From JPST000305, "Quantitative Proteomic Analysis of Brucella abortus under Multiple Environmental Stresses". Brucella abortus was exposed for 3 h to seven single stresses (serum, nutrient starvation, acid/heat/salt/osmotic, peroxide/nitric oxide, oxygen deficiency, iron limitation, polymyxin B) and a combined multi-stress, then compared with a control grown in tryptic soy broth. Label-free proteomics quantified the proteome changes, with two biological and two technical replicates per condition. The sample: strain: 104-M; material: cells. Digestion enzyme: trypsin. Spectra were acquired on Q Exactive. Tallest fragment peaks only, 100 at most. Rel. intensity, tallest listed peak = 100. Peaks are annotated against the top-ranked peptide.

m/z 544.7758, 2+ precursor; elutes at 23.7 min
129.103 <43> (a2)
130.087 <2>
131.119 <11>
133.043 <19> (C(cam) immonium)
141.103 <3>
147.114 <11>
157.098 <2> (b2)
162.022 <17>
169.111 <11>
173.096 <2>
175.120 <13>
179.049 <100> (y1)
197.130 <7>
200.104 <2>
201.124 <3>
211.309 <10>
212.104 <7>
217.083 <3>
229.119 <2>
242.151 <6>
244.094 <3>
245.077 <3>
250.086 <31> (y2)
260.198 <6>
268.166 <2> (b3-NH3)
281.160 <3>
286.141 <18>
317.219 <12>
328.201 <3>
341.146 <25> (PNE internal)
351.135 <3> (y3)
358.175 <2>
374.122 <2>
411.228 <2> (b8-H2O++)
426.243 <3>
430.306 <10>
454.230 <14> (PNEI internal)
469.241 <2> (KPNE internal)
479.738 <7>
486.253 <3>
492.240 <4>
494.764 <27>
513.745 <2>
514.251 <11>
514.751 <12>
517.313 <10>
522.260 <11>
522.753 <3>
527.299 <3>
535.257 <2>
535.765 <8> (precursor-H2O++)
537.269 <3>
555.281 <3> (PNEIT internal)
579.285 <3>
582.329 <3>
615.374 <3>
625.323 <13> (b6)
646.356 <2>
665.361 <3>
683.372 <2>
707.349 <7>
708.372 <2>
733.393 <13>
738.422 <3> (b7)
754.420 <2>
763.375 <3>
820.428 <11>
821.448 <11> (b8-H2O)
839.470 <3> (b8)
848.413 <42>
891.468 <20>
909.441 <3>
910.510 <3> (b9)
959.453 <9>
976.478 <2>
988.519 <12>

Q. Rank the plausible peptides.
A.
1. GVKPNEITAC(+57.02) - secure

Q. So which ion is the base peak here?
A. Peak m/z 179.049 -> y1: the last residue (C), charge 1+.

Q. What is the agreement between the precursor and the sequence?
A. Since the calculated m/z is 544.7739, the error works out to +3.5 ppm.